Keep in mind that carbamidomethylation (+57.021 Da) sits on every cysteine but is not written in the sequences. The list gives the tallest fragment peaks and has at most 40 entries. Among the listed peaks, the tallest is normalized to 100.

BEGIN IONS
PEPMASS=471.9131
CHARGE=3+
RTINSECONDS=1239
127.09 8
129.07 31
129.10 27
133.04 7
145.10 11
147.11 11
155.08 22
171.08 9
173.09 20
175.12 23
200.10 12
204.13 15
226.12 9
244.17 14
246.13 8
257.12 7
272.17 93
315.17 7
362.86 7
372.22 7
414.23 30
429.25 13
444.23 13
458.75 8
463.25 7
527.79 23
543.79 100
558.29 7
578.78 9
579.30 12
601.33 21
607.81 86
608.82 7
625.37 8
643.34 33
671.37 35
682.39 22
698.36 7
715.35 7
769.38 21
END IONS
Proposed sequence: QAGLRDAGYTPHK [very likely, 90%]
Mods: none | Formula: C61H96N20O19 | Calculated mass: 1412.7161 Da | Intensity explained: 12% | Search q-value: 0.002 | From protein: Putative monooxygenase p33MONOX (KIAA1191, Q96A73) | Location: 124-136 | Observed mass: 1412.717 Da
Explained peaks:
ion	m/z
y1-H2O	129.10
y1	147.11
b2	200.10
b3	257.12
y10++	579.30
y12++	643.34

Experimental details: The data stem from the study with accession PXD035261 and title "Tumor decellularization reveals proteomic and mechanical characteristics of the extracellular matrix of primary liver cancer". The sample was obtained from Homo sapiens. Decellularized ECM scaffolds homogenized, reduced (DTT), alkylated (CAA), deglycosylated (PNGase F), trypsin digested in SDC, C18 stage-tip desalted; nanoLC-MS/MS on ReproSil C18, 90 min gradient, Orbitrap Fusion Lumos, positive mode, DDA with HCD. Digested with trypsin. Measured on Orbitrap Fusion Lumos (HCD).